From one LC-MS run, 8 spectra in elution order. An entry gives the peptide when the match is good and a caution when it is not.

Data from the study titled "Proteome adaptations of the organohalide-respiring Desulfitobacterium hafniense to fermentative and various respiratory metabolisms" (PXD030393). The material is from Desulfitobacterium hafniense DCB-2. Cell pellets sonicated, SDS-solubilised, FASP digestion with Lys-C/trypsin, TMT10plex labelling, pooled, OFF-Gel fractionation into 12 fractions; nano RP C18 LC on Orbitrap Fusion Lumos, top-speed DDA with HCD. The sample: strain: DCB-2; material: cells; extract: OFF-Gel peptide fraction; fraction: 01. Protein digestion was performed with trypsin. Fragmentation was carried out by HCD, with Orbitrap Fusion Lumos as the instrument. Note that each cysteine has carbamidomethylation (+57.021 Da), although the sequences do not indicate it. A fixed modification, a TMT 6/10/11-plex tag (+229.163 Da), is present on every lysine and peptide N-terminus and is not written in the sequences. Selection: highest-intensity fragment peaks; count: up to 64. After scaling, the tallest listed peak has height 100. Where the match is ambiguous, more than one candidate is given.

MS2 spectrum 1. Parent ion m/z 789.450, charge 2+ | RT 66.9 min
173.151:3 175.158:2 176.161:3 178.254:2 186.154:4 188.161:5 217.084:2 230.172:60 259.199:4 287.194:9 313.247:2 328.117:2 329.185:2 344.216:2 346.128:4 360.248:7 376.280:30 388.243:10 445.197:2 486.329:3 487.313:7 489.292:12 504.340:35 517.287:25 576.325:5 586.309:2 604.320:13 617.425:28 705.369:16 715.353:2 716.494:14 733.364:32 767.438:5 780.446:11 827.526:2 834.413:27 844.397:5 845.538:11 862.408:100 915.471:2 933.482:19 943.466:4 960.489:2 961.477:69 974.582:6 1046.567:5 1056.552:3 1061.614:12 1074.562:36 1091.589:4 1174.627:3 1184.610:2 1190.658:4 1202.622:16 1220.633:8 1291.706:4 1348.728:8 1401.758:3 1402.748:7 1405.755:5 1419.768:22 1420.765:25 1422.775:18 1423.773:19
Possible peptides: {"GTESEEVIQK": 0.99}
Ion assignments: y1 +K at 376.280 | y2 +Q at 504.340 | y3 +I at 617.425 | y4 +V at 716.494 | y5 +E at 845.538 | y6 +E at 974.582 | y7 +S at 1061.614 | y8 +E at 1190.658 | y9 +T at 1291.706 | b1 +G at 287.194 | b2 +T at 388.243 | b3 +E at 517.287 | b4 +S at 604.320 | b5 +E at 733.364 | b6 +E at 862.408 | b7 +V at 961.477 | b8 +I at 1074.562 | b9 +Q at 1202.622 | y2-H2O at 486.329 | y2-NH3 at 487.313 | y5-H2O at 827.526 | b4-H2O at 586.309 | b5-H2O at 715.353 | b6-H2O at 844.397 | b7-H2O at 943.466 | b8-H2O at 1056.552 | b9-H2O at 1184.610 | a1 at 259.199 | a2 at 360.248 | a3 at 489.292 | a4 at 576.325 | a5 at 705.369 | a6 at 834.413 | a7 at 933.482 | a8 at 1046.567 | a9 at 1174.627 | p-H2O(2+) at 780.446 | internal ES at 217.084 | internal ESE-H2O at 328.117 | internal ESE at 346.128 | internal SEEV at 445.197 | intact tag at 230.172

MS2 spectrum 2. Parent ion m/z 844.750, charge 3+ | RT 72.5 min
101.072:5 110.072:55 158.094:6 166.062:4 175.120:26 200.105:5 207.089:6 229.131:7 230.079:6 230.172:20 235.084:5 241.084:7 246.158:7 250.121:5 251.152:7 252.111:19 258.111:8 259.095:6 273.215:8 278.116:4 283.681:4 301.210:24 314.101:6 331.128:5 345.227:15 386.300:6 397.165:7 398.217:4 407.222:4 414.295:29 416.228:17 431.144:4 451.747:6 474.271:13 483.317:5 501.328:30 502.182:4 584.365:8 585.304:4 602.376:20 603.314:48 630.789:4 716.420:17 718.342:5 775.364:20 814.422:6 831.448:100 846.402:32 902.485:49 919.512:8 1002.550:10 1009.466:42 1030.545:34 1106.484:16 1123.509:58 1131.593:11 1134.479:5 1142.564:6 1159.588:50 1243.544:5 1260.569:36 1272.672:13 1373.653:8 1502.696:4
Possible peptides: {"ALSTNDAQEIHNYAGDEEVAR": 0.99}
Ion assignments: y1 +R at 175.120 | y2 +A at 246.158 | y3 +V at 345.227 | y4 +E at 474.271 | y5 +E at 603.314 | y6 +D at 718.342 | y7 +G at 775.364 | y8 +A at 846.402 | y9 +Y at 1009.466 | y10 +N at 1123.509 | y11 +H at 1260.569 | y11(2+) at 630.789 | y12 +I at 1373.653 | y13 +E at 1502.696 | b1 +A at 301.210 | b2 +L at 414.295 | b3 +S at 501.328 | b4 +T at 602.376 | b5 +N at 716.420 | b6 +D at 831.448 | b7 +A at 902.485 | b8 +Q at 1030.545 | b9 +E at 1159.588 | b10 +I at 1272.672 | y1-NH3 at 158.094 | y2-NH3 at 229.131 | y5-H2O at 585.304 | y10-NH3 at 1106.484 | y11-NH3 at 1243.544 | b3-H2O at 483.317 | b4-H2O at 584.365 | b6-NH3 at 814.422 | b9-NH3 at 1142.564 | a1 at 273.215 | a2 at 386.300 | a8 at 1002.550 | a9 at 1131.593 | internal AQ at 200.105 | internal ND at 230.079 | internal EE-H2O at 241.084 | internal NY-CO at 250.121 | internal IH at 251.152 | internal HN at 252.111 | internal QE at 258.111 | internal EE at 259.095 | internal NY at 278.116 | internal TND at 331.128 | internal GDEE at 431.144 | imm. Q at 101.072 | imm. H at 110.072 | intact tag at 230.172

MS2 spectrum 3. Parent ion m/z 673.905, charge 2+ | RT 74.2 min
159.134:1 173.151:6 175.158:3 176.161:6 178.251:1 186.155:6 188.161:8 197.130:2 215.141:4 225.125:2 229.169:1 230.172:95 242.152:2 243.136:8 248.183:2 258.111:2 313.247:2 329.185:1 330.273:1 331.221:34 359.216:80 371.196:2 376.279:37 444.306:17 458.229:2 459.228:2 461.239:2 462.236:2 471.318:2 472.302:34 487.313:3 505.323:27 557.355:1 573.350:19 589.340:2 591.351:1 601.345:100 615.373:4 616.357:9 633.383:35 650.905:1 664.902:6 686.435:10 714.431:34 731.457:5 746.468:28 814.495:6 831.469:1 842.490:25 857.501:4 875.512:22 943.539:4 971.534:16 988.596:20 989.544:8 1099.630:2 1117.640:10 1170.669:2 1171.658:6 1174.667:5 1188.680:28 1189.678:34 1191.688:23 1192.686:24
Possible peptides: {"EIEIQEK": 0.99}
Ion assignments: y1 +K at 376.279 | y2 +E at 505.323 | y3 +Q at 633.383 | y4 +I at 746.468 | y5 +E at 875.512 | y6 +I at 988.596 | b1 +E at 359.216 | b2 +I at 472.302 | b3 +E at 601.345 | b4 +I at 714.431 | b5 +Q at 842.490 | b6 +E at 971.534 | y2-H2O at 487.313 | y3-H2O at 615.373 | y3-NH3 at 616.357 | y5-H2O at 857.501 | a1 at 331.221 | a2 at 444.306 | a3 at 573.350 | a4 at 686.435 | a5 at 814.495 | a6 at 943.539 | p-H2O(2+) at 664.902 | internal IE-CO at 215.141 | internal IE-H2O at 225.125 | internal IQ at 242.152 | internal IE at 243.136 | internal QE at 258.111 | internal EIQ at 371.196 | intact tag at 230.172

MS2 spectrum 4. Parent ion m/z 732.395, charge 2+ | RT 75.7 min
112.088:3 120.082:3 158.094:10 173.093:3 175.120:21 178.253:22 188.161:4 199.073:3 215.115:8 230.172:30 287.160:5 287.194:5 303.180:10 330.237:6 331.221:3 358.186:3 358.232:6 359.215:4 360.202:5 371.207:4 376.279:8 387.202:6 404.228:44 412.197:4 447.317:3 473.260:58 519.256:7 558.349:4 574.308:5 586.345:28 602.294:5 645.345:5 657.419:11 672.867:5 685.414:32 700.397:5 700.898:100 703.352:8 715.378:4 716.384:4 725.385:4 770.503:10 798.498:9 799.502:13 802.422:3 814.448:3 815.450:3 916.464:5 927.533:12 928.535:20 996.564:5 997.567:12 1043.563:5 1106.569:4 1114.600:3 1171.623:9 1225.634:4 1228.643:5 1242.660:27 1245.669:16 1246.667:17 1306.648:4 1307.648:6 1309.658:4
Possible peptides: {"GADLVIM[Oxidation]DTAGR": 0.99}
Ion assignments: y1 +R at 175.120 | y3 +AG at 303.180 | y4 +T at 404.228 | y5 +D at 519.256 | y10 at 1106.569 | b1 +G at 287.194 | b2 +A at 358.232 | b3 +D at 473.260 | b4 +L at 586.345 | b5 +V at 685.414 | b6 +I at 798.498 | y1-NH3 at 158.094 | y2-NH3 at 215.115 | y4-NH3 at 387.202 | y6-CH4SO at 602.294 | y7-CH4SO at 715.378 | y8-CH4SO at 814.448 | b7-H2O at 927.533 | b8-CH4SO at 996.564 | a2 at 330.237 | a4 at 558.349 | a5 at 657.419 | a6 at 770.503 | p-CH4SO(2+) at 700.397 | imm. R-NH3 at 112.088 | intact tag at 230.172 | y8-CH4SO 13C at 815.450

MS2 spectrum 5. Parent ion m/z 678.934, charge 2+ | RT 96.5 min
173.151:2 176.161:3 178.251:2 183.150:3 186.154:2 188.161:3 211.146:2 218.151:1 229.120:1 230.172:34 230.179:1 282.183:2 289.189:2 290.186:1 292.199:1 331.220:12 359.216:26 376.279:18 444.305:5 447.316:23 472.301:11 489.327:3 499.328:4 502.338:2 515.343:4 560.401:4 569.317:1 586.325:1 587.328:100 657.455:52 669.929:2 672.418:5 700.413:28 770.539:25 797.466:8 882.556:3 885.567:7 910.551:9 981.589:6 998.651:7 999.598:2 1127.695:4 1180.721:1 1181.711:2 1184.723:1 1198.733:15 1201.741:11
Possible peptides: {"ELLDPLAK": 0.60, "ELDLLPAK": 0.15, "none of these": 0.25}
Ion assignments, taking the likeliest candidate: y1 +K at 376.279 | y2 +A at 447.316 | y3 +L at 560.401 | y4 +P at 657.455 | y6 +LD at 885.567 | y7 +L at 998.651 | b1 +E at 359.216 | b2 +L at 472.301 | b4 +LD at 700.413 | b5 +P at 797.466 | b6 +L at 910.551 | b7 +A at 981.589 | a1 at 331.220 | a2 at 444.305 | a4 at 672.418 | a6 at 882.556 | p-H2O(2+) at 669.929 | internal PL-CO at 183.150 | internal PL at 211.146 | internal LD at 229.120 | internal PLA at 282.183 | intact tag at 230.172

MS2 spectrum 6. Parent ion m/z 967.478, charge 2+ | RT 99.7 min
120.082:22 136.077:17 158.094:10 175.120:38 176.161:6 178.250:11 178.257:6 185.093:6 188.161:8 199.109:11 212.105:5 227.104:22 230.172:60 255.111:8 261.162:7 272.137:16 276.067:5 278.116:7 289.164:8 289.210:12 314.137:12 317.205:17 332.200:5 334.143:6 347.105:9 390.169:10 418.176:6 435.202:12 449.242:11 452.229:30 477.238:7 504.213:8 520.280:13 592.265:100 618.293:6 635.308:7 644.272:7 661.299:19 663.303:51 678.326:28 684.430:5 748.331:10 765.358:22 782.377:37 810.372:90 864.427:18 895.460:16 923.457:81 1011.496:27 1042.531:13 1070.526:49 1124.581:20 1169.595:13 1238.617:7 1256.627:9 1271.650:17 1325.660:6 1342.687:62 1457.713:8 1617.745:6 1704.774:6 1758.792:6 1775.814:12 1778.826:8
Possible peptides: {"SCDAFLFVSPEYNR": 0.99}
Ion assignments: y1 +R at 175.120 | y2 +N at 289.164 | y3 +Y at 452.229 | y5 +PE at 678.326 | y6 +S at 765.358 | y7 +V at 864.427 | y8 +F at 1011.496 | y9 +L at 1124.581 | y10 +F at 1271.650 | y11 +A at 1342.687 | y12 +D at 1457.713 | y13 +C at 1617.745 | b1 +S at 317.205 | b2 +C at 477.238 | b3 +D at 592.265 | b4 +A at 663.303 | b5 +F at 810.372 | b6 +L at 923.457 | b7 +F at 1070.526 | b8 +V at 1169.595 | b9 +S at 1256.627 | y1-NH3 at 158.094 | y2-NH3 at 272.137 | y3-NH3 at 435.202 | y5-NH3 at 661.299 | y6-NH3 at 748.331 | y11-NH3 at 1325.660 | b9-H2O at 1238.617 | a1 at 289.210 | a2 at 449.242 | a4 at 635.308 | a5 at 782.377 | a6 at 895.460 | a7 at 1042.531 | internal SP at 185.093 | internal PE-CO at 199.109 | internal PE at 227.104 | internal FL at 261.162 | internal CD at 276.067 | internal YN at 278.116 | internal SPE at 314.137 | internal AFL at 332.200 | internal DAF at 334.143 | internal CDA at 347.105 | internal PEY at 390.169 | internal PEYN at 504.213 | imm. F at 120.082 | imm. Y at 136.077 | intact tag at 230.172

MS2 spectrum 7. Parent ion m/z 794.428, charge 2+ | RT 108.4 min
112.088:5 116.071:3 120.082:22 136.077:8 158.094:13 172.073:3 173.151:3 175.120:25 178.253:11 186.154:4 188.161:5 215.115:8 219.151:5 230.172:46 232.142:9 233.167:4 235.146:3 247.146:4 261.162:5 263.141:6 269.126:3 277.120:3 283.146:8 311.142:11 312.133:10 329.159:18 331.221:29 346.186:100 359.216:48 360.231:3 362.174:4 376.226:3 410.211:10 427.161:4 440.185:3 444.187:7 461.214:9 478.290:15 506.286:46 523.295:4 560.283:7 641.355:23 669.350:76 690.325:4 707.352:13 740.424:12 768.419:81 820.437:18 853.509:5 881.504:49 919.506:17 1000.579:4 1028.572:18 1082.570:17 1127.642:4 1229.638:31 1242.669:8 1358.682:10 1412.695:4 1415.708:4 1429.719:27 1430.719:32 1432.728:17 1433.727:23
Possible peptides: {"EFYVIFVDNGR": 0.99}
Ion assignments: y1 +R at 175.120 | y2 +G at 232.142 | y3 +N at 346.186 | y4 +D at 461.214 | y5 +V at 560.283 | y6 +F at 707.352 | y7 +I at 820.437 | y8 +V at 919.506 | y9 +Y at 1082.570 | y10 +F at 1229.638 | b1 +E at 359.216 | b2 +F at 506.286 | b3 +Y at 669.350 | b4 +V at 768.419 | b5 +I at 881.504 | b6 +F at 1028.572 | b7 +V at 1127.642 | b8 +D at 1242.669 | y1-NH3 at 158.094 | y2-NH3 at 215.115 | y3-NH3 at 329.159 | y4-NH3 at 444.187 | y6-NH3 at 690.325 | a1 at 331.221 | a2 at 478.290 | a3 at 641.355 | a4 at 740.424 | a5 at 853.509 | a6 at 1000.579 | internal NG at 172.073 | internal FV-CO at 219.151 | internal IF-CO at 233.167 | internal YV-CO at 235.146 | internal FV at 247.146 | internal IF at 261.162 | internal YV at 263.141 | internal FY-CO at 283.146 | internal FY at 311.142 | internal VIF at 360.231 | internal FVD at 362.174 | internal YVI at 376.226 | internal FYV at 410.211 | internal FYVI at 523.295 | imm. R-NH3 at 112.088 | imm. F at 120.082 | imm. Y at 136.077 | intact tag at 230.172

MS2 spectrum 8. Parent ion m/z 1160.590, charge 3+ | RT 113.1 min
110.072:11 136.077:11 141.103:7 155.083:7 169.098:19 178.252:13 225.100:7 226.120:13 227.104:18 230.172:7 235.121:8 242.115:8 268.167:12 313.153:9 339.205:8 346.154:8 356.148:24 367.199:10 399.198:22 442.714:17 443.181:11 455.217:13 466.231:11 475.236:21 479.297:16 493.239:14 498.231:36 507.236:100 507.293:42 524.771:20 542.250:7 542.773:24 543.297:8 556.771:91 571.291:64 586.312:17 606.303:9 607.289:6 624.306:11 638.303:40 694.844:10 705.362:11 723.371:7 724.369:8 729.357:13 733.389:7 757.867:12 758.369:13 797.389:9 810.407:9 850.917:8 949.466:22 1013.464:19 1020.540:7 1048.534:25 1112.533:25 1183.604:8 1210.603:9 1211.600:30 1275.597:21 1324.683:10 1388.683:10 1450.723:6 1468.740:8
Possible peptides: {"M[Oxidation]GHPESEVYLSGPAVAAASAVTGEISHPEEVL": 0.90}
Ion assignments: y5 at 586.312 | y6 +H at 723.371 | y7 +S at 810.407 | y11 at 1210.603 | b3 +M[Oxidation]GH at 571.291 | b5 +PE at 797.389 | b5(2+) at 399.198 | b6(2+) +S at 442.714 | b7 +E at 1013.464 | b7(2+) at 507.236 | b8 +V at 1112.533 | b8(2+) at 556.771 | b9 +Y at 1275.597 | b9(2+) at 638.303 | b10 +L at 1388.683 | b10(2+) at 694.844 | b14(2+) at 850.917 | y6-H2O at 705.362 | b3-CH4SO at 507.293 | b5-CH4SO at 733.389 | b7-CH4SO at 949.466 | b7-H2O(2+) at 498.231 | b8-CH4SO at 1048.534 | b9-CH4SO at 1211.600 | b10-CH4SO at 1324.683 | b11-H2O(2+) at 729.357 | b12-CH4SO at 1468.740 | b12-H2O(2+) at 757.867 | a3 at 543.297 | internal PA-CO at 141.103 | internal GP at 155.083 | internal PA at 169.098 | internal SH at 225.100 | internal GPA at 226.120 | internal PE at 227.104 | internal HP at 235.121 | internal SGP at 242.115 | internal PAV at 268.167 | internal SGPA at 313.153 | internal PAVA at 339.205 | internal PEE at 356.148 | internal PESE at 443.181 | internal PEEV at 455.217 | internal PESEV at 542.250 | imm. H at 110.072 | imm. Y at 136.077 | intact tag at 230.172 | b12-H2O(2+) 13C at 758.369